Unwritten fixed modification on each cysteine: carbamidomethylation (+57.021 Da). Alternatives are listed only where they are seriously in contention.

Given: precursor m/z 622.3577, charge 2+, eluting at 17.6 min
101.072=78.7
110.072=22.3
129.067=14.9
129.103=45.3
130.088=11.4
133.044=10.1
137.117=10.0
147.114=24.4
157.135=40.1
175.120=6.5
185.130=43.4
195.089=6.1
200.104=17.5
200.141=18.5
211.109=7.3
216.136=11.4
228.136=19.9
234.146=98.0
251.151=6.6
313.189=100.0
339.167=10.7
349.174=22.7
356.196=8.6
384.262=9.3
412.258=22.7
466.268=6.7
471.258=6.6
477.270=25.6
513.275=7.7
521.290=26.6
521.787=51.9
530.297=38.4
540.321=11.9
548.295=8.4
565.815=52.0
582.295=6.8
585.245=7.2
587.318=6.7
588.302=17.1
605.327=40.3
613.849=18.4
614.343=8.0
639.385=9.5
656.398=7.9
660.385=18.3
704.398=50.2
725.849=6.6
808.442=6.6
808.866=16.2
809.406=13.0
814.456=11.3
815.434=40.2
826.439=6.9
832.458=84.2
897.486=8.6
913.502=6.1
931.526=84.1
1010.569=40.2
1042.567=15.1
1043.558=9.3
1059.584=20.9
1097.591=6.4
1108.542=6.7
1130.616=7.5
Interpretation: LAQVQVQKDSK
Assignment confidence: 99%
Mods: none
Formula: C53H94N16O18
Calculated mass: 1242.6932 Da
Share of listed intensity explained: 83%
Backbone bonds with an ion: 10 of 10
From protein: Exosome complex component 10 (EXOSC10, Q01780)
Residues: 726-736
Ions assigned:
* 101.072 = Imm-Q
* 129.103 = y(1)-H2O
* 130.088 = y(1)-NH3
* 147.114 = y(1)
* 157.135 = a(2)
* 185.130 = b(2)
* 200.104 = AQ internal
* 200.141 = QV-CO internal
* 216.136 = y(2)-H2O
* 228.136 = QV internal
* 234.146 = y(2)
* 313.189 = b(3)
* 349.174 = y(3)
* 356.196 = QVQ internal
* 384.262 = a(4)
* 412.258 = b(4)
* 466.268 = y(8)(2+)
* 471.258 = VQKD internal
* 477.270 = y(4)
* 521.290 = y(9)-H2O(2+)
* 521.787 = y(9)-NH3(2+)
* 530.297 = y(9)(2+)
* 540.321 = b(5)
* 565.815 = y(10)(2+)
* 587.318 = y(5)-H2O
* 588.302 = y(5)-NH3
* 605.327 = y(5)
* 613.849 = parent-NH3(2+)
* 639.385 = b(6)
* 704.398 = y(6)
* 815.434 = y(7)-NH3
* 832.458 = y(7)
* 931.526 = y(8)
* 1010.569 = b(9)
* 1042.567 = y(9)-NH3
* 1059.584 = y(9)
* 1097.591 = b(10)
* 1130.616 = y(10)

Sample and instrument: Species: Homo sapiens. Sample details: extract: whole proteome; method: triplex SILAC (light/medium/heavy), basic reversed-phase fractionation, Q Exactive; silac mix: light DMSO, medium lenalidomide 1 uM, heavy lenalidomide 10 uM; fraction: 17. Digestion enzyme: trypsin. Fragmentation mode: HCD.